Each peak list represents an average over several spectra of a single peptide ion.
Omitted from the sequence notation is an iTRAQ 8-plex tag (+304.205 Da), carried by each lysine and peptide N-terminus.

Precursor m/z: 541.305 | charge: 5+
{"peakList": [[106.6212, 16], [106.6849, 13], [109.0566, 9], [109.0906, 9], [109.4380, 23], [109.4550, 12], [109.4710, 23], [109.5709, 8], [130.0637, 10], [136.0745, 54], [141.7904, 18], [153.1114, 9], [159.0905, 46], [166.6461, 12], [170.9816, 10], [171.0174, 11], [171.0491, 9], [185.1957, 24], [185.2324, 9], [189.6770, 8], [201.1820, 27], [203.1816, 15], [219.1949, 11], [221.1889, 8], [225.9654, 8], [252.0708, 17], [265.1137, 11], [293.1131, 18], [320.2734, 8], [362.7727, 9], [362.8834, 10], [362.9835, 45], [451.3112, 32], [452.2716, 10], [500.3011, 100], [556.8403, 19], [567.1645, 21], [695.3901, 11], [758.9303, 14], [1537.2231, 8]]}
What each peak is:
- 451.3112: y1
- 452.2716: b1
- 500.3011: b3 2+
- 556.8403: b4 2+
- 758.9303: b7 2+
- 136.0745: imm Y
- 159.0905: imm W
Candidate: FKDIFQEVYEASWK
Posterior probability: 90%
Mods: only the fixed ones | Calculated mass: 2701.4884 Da | Matched intensity: 38% | Source protein: Cytosolic isocitrate dehydrogenase [NADP] (CICDH, Q9SRZ6) | Position in protein: 223-236 | Taxon: Arabidopsis thaliana | Order taken from the database: K2-D3, F5-E7, V8-W13

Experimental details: Sample from Arabidopsis thaliana. Fragmented by HCD.